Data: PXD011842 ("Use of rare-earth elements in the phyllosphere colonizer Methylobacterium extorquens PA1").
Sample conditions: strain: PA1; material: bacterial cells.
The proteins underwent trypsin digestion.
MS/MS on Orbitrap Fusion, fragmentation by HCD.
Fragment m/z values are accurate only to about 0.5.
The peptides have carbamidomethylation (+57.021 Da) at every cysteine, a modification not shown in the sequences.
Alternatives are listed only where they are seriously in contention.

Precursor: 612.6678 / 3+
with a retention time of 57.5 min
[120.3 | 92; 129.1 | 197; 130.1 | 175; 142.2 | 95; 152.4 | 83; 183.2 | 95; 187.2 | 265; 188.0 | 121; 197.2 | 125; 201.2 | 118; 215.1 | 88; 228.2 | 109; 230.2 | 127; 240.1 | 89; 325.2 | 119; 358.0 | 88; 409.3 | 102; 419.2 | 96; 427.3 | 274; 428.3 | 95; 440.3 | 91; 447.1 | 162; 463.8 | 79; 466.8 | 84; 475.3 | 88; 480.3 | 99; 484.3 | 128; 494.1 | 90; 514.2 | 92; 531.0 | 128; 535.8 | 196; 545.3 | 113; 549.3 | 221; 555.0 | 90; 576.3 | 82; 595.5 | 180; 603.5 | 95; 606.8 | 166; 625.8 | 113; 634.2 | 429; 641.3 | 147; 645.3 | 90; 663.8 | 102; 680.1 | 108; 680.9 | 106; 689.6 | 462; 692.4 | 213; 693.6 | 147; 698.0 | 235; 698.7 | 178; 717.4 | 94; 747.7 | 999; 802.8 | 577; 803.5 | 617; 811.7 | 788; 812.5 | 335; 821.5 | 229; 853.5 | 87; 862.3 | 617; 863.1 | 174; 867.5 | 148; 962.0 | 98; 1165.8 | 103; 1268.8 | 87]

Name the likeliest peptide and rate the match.
LTQVQTSEKEFSGLLR
Est. probability: 99%

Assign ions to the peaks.
imm. F 120.3
a2 187.2
y3++ 201.2
b2 215.1
b3-H2O 325.2
y4-H2O 440.3
y8++ 475.3
y5 545.3
precursor-H2O+++ 606.8
y11++ 634.2
y6 692.4
y12++ 698.0
y13++ 747.7
y14++ 811.7
y7 821.5
y15++ 862.3

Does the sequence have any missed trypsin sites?
1 in total, after K9.

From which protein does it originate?
Uncharacterized protein (BK022_12800, A0A1S1P4Z4), residues 88 to 103 (other genes whose proteins hold it: 1).

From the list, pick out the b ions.
b2.